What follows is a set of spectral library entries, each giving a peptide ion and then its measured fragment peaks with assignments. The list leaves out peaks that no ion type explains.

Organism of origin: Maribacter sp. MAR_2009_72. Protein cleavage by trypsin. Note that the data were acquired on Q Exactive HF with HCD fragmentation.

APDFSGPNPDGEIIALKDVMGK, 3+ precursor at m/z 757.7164
(169.10, 22%) = b2, (185.09, 15%) = PD-CO internal, (186.12, 8%) = y2-H2O, (204.13, 40%) = y2, (212.10, 25%) = PN internal, (213.09, 80%) = PD internal, (235.11, 12%) = FS internal, (270.11, 12%) = PDG internal, (284.12, 56%) = b3, (335.18, 28%) = y3
(360.16, 27%) = PDF internal, (399.15, 23%) = PDGE internal, (403.20, 36%) = a4, (431.19, 15%) = b4, (431.25, 14%) = y8 2+, (434.24, 27%) = y4, (447.19, 9%) = PDFS internal, (487.79, 19%) = y9 2+, (512.24, 10%) = PDGEI internal, (518.22, 14%) = b5
(544.33, 9%) = y10 2+, (549.27, 40%) = y5, (575.25, 12%) = b6, (637.36, 11%) = y12 2+, (659.35, 8%) = y6-H2O, (677.37, 44%) = y6, (734.04, 13%) = y21 3+, (734.37, 24%) = y21 3+ iso1, (743.40, 58%) = y14 2+, (769.32, 9%) = b8-NH3
(786.34, 40%) = b8, (790.45, 49%) = y7, (848.95, 33%) = y16 2+, (861.49, 100%) = y8, (877.46, 41%) = y17 2+, (920.98, 36%) = y18 2+, (974.57, 78%) = y9, (994.51, 21%) = y19 2+, (998.42, 15%) = b10, (1052.02, 13%) = y20 2+
(1055.44, 11%) = b11, (1087.65, 26%) = y10, (1166.47, 12%) = b12-H2O, (1184.48, 55%) = b12, (1273.72, 21%) = y12, (1297.57, 27%) = b13, (1485.80, 49%) = y14
Probability correct: 95%
Other contenders: PADFSGPNPDGEIIALKDVMGK: 5%